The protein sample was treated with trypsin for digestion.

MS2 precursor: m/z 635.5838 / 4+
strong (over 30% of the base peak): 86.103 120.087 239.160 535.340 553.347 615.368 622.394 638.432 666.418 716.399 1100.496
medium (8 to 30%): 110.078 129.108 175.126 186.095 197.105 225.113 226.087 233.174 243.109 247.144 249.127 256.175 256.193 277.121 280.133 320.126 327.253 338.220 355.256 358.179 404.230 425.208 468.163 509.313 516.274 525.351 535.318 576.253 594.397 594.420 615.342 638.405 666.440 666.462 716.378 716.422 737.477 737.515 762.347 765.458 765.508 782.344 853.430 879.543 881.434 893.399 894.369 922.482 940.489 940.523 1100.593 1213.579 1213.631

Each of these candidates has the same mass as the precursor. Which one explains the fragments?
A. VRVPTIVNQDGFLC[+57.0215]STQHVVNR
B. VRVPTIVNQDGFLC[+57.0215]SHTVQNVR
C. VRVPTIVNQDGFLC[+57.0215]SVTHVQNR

The answer is B.

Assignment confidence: 0.99
Peaks accounted for:
y1+ 175.126
y4+ 516.274
y5+ 615.368
y6+ 716.399
y8+ 940.489
y9+ 1100.496
y10+ 1213.631
b2+ 256.175
b3+ 355.256
b5+ 553.347
b6+ 666.440
b7+ 765.508
b8+ 879.543
y8-H2O+ 922.482
b3-NH3+ 338.220
b5-H2O+ 535.340
a3+ 327.253
a5+ 525.351
a6+ 638.432
a7+ 737.515
int. DGF 320.126